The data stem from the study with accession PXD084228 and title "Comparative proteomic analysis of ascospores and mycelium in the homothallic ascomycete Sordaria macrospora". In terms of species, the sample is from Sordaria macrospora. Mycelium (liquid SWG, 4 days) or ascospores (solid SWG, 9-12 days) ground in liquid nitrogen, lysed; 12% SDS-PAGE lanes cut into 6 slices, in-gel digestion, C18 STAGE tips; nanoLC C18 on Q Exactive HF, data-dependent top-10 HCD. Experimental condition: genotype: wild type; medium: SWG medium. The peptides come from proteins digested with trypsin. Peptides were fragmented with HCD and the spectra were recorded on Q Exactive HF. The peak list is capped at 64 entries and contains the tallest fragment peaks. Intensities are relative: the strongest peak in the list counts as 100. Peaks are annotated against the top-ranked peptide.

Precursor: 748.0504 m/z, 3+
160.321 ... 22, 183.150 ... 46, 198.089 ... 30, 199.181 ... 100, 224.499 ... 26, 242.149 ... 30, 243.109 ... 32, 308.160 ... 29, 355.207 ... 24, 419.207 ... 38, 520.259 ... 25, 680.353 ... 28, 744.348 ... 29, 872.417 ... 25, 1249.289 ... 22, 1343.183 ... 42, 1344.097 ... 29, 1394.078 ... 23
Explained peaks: a2 at 199.181; y3-64 at 355.207; y3 at 419.207; y4 at 520.259; y6 at 744.348; y7 at 872.417
Matches:
1) ILQNPISTDQFIQSHTPM(ox)R	low
Observed mass: 2241.129 Da